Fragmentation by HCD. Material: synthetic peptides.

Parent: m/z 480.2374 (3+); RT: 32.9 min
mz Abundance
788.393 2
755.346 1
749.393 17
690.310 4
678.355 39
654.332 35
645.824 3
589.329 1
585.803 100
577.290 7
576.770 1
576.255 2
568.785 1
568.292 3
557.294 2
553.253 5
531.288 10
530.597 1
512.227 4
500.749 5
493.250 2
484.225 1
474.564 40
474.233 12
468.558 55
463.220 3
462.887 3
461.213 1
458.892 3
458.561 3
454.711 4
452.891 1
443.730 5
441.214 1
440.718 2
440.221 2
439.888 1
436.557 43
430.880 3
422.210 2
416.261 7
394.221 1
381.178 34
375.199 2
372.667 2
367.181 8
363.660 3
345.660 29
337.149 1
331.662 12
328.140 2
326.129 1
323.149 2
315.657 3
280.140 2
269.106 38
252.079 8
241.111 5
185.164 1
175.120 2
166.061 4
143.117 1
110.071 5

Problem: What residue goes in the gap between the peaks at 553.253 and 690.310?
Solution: Peak-to-peak difference 137.057; matches histidine (H), residue mass 137.059.

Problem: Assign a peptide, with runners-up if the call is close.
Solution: MHGLNHAFDQLR
ID confidence: 0.99

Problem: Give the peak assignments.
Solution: 110.071 (imm(H)) | 175.120 (y1) | 241.111 (a2) | 269.106 (b2) | 326.129 (b3) | 337.149 (b6-NH3 2+) | 345.660 (b6 2+) | 372.667 (b7-NH3 2+) | 375.199 (y6 2+) | 381.178 (b7 2+) | 416.261 (y3) | 422.210 (int. HGLN) | 436.557 (y11 3+) | 443.730 (y7 2+) | 454.711 (b8 2+) | 474.233 (parent-H2O 3+) | 474.564 (parent-NH3 3+) | 500.749 (y8 2+) | 512.227 (b9 2+) | 531.288 (y4) | 553.253 (b5) | 557.294 (y9 2+) | 576.255 (b10 2+) | 577.290 (y10-NH3 2+) | 585.803 (y10 2+) | 645.824 (y11-NH3 2+) | 654.332 (y11 2+) | 678.355 (y5) | 690.310 (b6) | 749.393 (y6)